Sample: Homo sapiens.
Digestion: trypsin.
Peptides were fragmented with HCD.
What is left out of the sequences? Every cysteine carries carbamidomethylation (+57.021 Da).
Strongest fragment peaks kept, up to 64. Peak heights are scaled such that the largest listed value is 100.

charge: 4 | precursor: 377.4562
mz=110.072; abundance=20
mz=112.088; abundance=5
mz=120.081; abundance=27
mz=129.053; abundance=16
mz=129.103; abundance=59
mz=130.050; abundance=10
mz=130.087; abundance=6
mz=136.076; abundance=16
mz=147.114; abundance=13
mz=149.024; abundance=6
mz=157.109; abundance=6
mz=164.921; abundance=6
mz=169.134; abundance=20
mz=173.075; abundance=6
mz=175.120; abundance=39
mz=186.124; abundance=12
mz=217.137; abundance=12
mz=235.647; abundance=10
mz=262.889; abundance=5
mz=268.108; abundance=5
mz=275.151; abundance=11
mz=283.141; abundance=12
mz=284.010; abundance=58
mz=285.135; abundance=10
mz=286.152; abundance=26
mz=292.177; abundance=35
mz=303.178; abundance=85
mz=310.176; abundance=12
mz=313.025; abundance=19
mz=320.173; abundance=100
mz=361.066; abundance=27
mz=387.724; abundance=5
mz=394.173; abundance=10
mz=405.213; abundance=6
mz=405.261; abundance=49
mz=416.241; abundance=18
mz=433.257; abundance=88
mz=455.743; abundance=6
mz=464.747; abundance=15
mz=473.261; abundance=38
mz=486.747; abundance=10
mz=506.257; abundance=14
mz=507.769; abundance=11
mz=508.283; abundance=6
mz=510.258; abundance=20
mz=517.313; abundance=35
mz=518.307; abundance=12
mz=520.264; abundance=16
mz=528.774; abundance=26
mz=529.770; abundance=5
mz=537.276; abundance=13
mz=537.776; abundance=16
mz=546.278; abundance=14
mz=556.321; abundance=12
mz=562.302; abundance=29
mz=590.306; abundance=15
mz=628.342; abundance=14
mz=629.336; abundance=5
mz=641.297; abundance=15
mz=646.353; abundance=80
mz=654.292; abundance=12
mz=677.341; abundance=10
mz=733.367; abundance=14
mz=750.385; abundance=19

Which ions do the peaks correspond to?
R-NH3 immonium 112.088; Y immonium 136.076; y_1-H2O 157.109; y_1 175.120; GK internal 186.124; y_2-NH3 286.152; a_2 292.177; y_2 303.178; b_2 320.173; y_6 2+ 387.724; a_3 405.261; y_7 2+ 416.241; b_3 433.257; y_8-NH3 2+ 464.747; y_8 2+ 473.261; b_8-H2O 2+ 486.747; y_4 517.313; y_9-H2O 2+ 528.774; b_9-H2O 2+ 537.276; y_9 2+ 537.776; b_9 2+ 546.278; b_4 562.302; y_5-H2O 628.342; y_5-NH3 629.336; y_5 646.353; b_6 733.367

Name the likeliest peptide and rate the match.
RYLENGKETLQR (confidence 99%)

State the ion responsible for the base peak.
The ion observed at m/z 320.173 is b_2. It represents the first 2 residues (RY), charge 1+.

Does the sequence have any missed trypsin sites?
Yes, 2; the enzyme did not cut after R1 and K7.